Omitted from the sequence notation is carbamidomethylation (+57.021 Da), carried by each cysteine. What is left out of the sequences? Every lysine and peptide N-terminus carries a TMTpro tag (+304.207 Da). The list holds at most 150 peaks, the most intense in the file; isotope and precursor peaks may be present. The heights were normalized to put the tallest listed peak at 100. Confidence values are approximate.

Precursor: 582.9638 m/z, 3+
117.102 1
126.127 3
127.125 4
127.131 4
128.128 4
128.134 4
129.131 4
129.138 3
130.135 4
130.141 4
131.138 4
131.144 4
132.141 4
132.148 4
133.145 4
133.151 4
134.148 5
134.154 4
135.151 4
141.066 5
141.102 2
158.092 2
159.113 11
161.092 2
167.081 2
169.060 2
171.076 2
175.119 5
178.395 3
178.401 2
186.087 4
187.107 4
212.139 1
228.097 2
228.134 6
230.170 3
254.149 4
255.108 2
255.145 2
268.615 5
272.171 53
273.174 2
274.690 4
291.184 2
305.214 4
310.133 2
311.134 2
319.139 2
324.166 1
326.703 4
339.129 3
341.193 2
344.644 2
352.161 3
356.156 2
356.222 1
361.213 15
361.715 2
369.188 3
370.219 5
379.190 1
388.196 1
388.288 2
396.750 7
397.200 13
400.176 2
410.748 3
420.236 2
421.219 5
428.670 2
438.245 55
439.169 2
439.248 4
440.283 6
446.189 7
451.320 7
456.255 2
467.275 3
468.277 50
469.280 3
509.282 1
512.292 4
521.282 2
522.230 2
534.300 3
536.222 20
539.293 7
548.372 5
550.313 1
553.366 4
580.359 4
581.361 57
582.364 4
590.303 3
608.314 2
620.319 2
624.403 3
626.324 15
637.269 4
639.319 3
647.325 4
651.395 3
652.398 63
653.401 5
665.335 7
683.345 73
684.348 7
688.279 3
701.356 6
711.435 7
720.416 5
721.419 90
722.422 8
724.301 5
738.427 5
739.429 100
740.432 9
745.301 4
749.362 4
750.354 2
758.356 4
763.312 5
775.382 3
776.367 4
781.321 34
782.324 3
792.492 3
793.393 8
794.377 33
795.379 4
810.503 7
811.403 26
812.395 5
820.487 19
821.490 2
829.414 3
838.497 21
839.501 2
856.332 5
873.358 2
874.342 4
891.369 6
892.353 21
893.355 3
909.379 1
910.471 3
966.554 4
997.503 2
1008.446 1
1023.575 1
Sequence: YIASVQGSTPS[Phospho]PR
ID confidence: 99%
Mods: phosphorylation on S11; Molecular formula: C67[13C]7H121N18[15N]2O26P; Calculated monoisotopic mass: 1745.8674 Da; Precursor error: +1.2 ppm; Bond coverage: 12 of 12; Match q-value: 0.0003; From protein: E3 SUMO-protein ligase RanBP2 (RANBP2, P49792); Organism: Homo sapiens; Observed mass: 1745.870 Da; Stretches of unproven order: none
Peak labels: reporter ion (126.127), reporter ion (127.125), reporter ion (127.131), reporter ion (128.128), reporter ion (128.134), reporter ion (129.131), reporter ion (129.138), reporter ion (130.135), reporter ion (130.141), reporter ion (131.138), reporter ion (131.144), reporter ion (132.141), reporter ion (132.148), reporter ion (133.145), reporter ion (133.151), reporter ion (134.148), reporter ion (134.154), reporter ion (135.151), y1-17 (158.092), int SV-28 (159.113), y1 (175.119), int QG (186.087), int SV (187.107), int VQ (228.134), y2-17 (255.145), y4^2 (268.615), y2 (272.171), y2 M+1 (273.174), intact tag (305.214), y5-18^2 (310.133), y5^2 (319.139), y3-98 (341.193), y4-98 (438.245), y3 (439.169), y4-98 M+1 (439.248), a1 (440.283), y8-18^2 (446.189), b1 (468.277), b1 M+1 (469.280), y4 (536.222), y5-98 (539.293), a2 (553.366), b2 (581.361), b2 M+1 (582.364), a3 (624.403), y6-98 (626.324), y5 (637.269), b3 (652.398), b3 M+1 (653.401), y7-98 (683.345), y7-98 M+1 (684.348), a4 (711.435), b4-18 (721.419), b4-18 M+1 (722.422), y6 (724.301), b4 (739.429), b4 M+1 (740.432), y7-18 (763.312), y7 (781.321), y7 M+1 (782.324), a5 (810.503), y8-98 (811.403), b5-18 (820.487), b5-18 M+1 (821.490), b5 (838.497), b5 M+1 (839.501), y8-18 (891.369), y8-17 (892.353), y8-17 M+1 (893.355), y8 (909.379), y9-98 (910.471), b6 (966.554), y10-98 (997.503), y9 (1008.446), b7 (1023.575)

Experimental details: Organism: Homo sapiens. Sample details: extract: phosphopeptide enrichment (Fe-NTA). Proteolysis: trypsin. How were the spectra acquired? On Orbitrap Fusion Lumos, using HCD.